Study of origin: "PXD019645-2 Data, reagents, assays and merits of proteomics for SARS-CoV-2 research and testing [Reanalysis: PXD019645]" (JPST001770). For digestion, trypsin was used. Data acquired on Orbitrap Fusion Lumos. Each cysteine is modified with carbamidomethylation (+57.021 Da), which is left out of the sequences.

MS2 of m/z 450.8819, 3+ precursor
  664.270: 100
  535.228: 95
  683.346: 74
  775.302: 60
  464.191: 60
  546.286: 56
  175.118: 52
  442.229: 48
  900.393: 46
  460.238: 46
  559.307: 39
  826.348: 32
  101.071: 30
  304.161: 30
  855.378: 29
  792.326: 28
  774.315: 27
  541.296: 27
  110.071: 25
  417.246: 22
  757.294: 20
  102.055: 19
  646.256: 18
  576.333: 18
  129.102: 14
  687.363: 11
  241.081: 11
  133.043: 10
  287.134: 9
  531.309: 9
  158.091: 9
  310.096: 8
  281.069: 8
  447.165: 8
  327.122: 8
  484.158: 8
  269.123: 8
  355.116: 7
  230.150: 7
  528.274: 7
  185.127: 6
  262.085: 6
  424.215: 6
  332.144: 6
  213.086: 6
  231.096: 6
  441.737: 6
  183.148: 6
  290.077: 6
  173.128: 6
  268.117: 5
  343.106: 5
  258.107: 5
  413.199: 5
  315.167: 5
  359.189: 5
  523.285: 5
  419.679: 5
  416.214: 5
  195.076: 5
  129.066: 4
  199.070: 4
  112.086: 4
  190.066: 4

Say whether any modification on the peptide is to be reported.
No.

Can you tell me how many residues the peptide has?
Residue count: 11.

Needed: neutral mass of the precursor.
Neutral mass: 1349.624 Da; formula: (m/z − 1.00728) × 3.

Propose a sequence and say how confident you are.
KTETVQEACER [confident]

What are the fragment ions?
  664.270 y5
  535.228 y4
  775.302 y6-NH3
  464.191 y3
  175.118 y1
  442.229 b4-H2O
  460.238 b4
  559.307 b5
  101.071 Q immonium
  304.161 y2
  792.326 y6
  774.315 y6-H2O
  541.296 b5-H2O
  102.055 E immonium
  646.256 y5-H2O
  687.363 b6
  133.043 C(cam) immonium
  287.134 y2-NH3
  531.309 a5
  158.091 y1-NH3
  447.165 y3-NH3
  230.150 b2
  262.085 internal-CE-CO
  332.144 internal-TET
  213.086 internal-TE-H2O
  231.096 internal-TE
  290.077 internal-CE
  268.117 y4++
  258.107 internal-QE
  359.189 b3
  112.086 R-NH3 immonium

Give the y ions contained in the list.
y1, y2, y3, y4, y5 and y6.

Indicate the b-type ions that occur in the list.
b2, b3, b4, b5 and b6.